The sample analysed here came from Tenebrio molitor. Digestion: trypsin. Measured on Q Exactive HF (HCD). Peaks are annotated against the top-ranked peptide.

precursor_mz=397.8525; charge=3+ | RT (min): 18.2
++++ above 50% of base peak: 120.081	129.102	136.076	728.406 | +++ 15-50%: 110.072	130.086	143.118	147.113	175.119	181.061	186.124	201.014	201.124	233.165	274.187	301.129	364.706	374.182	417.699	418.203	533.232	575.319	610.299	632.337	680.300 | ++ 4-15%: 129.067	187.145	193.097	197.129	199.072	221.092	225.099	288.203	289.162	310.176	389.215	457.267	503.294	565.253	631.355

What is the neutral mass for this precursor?
Multiplying (m/z − 1.00728) by 3 gives a neutral mass of 1190.536 Da.

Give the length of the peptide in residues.
The peptide is 9 residues long.

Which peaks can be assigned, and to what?
147.11 (y1) | 310.18 (y2) | 610.30 (y4) | 374.18 (y5^2+) | 417.70 (y6^2+) | 129.10 (y1-18) | 130.09 (y1-17) | 110.07 (imm(H)) | 136.08 (imm(Y)) | 418.20 (y6^2+ isotope)

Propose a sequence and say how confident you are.
EDLSHYHYK - high

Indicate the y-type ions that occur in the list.
y1, y2, y4, y5 and y6.